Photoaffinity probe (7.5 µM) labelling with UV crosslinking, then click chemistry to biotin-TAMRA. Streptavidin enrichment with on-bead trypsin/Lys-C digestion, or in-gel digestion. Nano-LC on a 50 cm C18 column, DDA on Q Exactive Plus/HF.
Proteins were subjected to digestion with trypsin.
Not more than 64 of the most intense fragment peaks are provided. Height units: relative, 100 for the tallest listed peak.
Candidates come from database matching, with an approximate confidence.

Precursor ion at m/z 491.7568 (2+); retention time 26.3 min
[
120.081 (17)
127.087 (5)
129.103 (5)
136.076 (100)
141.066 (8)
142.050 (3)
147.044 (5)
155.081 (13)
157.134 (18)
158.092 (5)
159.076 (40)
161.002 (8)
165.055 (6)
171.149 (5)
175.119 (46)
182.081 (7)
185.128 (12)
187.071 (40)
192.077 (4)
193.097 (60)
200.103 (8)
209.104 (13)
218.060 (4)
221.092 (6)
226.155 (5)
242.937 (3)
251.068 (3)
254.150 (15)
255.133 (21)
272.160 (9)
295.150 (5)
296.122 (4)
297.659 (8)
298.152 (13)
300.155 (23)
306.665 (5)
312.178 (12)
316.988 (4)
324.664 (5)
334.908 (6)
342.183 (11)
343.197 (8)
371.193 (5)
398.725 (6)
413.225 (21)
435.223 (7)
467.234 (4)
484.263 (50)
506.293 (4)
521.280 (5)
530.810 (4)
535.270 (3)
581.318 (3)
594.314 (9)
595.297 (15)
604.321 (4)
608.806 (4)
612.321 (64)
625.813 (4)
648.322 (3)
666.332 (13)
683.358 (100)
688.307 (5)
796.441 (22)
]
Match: N(deam)ALAQATHR - 0.98
Modifications: deamidation on N1
Calculated mass: 981.4992 Da
Intensity explained: 60%
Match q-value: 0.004
Observed mass: 981.499 Da
Residues the ladder does not order: N1-A2
Ion assignments: 157.134 [internal-AL-CO]; 158.092 [y1-NH3]; 159.076 [a2]; 175.119 [y1]; 185.128 [internal-AL]; 187.071 [b2]; 200.103 [internal-AQ]; 272.160 [a3]; 295.150 [y2-NH3]; 297.659 [y5-H2O++]; 298.152 [y5-NH3++]; 300.155 [b3]; 306.665 [y5++]; 312.178 [y2]; 342.183 [y6++]; 343.197 [a4]; 371.193 [b4]; 398.725 [y7++]; 413.225 [y3]; 467.234 [y4-NH3]; 484.263 [y4]; 594.314 [y5-H2O]; 595.297 [y5-NH3]; 612.321 [y5]; 666.332 [y6-NH3]; 683.358 [y6]; 796.441 [y7]